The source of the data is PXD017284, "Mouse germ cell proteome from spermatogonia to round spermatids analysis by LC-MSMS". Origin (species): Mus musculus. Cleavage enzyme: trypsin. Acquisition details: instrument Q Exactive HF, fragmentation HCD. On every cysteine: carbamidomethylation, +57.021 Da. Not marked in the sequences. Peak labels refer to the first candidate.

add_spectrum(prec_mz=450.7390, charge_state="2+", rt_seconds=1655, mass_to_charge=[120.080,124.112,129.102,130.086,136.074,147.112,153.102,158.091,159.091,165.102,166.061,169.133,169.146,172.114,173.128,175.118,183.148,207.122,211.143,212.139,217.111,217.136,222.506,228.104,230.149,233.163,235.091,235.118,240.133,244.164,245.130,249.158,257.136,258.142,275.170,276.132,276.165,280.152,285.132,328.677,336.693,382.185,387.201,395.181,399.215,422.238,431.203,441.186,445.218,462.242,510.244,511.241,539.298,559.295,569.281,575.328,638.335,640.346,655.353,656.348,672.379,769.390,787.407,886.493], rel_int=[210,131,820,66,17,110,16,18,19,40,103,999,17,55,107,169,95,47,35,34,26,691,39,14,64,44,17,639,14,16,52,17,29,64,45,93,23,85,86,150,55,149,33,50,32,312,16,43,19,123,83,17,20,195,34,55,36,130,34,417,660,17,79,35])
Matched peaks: 129.102 -> y1-H2O+, 217.136 -> a2+, 656.348 -> y5+, 422.238 -> y3+, 120.080 -> immonium F, 559.295 -> y4+, 328.677 -> y5++, 382.185 -> internal-PHF, 147.112 -> y1+, 280.152 -> y4++, 510.244 -> internal-PHFQ, 130.086 -> y1-NH3+, 258.142 -> y2-NH3+, 245.130 -> b2+, 275.170 -> y2+
ID: IMPHFQK, probability 0.99
Modified residues: none
Chemical formula: C42H65N11O9S
Monoisotopic mass: 899.4687 Da
Intensity explained: 43%
Bonds covered: 5 of 6
Precursor neutral mass: 899.463 Da